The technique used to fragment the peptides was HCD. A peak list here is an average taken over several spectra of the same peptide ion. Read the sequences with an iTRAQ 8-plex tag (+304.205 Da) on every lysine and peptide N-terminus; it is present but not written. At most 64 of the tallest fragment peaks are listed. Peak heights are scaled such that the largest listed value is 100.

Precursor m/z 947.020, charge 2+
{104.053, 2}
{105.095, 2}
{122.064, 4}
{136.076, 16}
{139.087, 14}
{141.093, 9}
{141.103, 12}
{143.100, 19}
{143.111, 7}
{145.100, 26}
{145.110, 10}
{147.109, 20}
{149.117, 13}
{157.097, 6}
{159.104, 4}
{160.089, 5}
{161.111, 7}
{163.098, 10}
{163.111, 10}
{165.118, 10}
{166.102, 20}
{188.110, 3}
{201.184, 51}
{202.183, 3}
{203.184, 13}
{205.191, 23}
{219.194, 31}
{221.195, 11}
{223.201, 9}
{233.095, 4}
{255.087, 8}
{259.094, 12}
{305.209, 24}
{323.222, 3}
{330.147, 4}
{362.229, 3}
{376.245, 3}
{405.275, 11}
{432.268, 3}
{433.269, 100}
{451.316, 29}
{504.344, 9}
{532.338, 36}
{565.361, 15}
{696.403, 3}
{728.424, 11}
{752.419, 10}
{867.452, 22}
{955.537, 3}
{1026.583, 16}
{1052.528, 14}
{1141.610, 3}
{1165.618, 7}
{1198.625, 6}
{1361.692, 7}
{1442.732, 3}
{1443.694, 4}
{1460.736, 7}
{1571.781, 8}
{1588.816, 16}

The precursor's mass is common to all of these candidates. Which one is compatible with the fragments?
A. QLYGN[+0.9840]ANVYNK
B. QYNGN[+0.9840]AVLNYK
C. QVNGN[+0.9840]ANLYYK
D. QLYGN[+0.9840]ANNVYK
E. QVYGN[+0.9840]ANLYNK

E
b and y ion matches: 7 for A, 7 for B, 6 for C, 4 for D and 15 for E.

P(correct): 99%
Fragment ions: imm Y at 136.076 | cleaved tag at 305.209 | a1 at 405.275 | b1 at 433.269 | y1 at 451.316 | a2 at 504.344 | b2 at 532.338 | y2 at 565.361 | y3 at 728.424 | b4 at 752.419 | b5 at 867.452 | y5 at 955.537 | y6 at 1026.583 | b7 at 1052.528 | y7 at 1141.610 | b8 at 1165.618 | y8 at 1198.625 | y9 at 1361.692 | b10 at 1442.732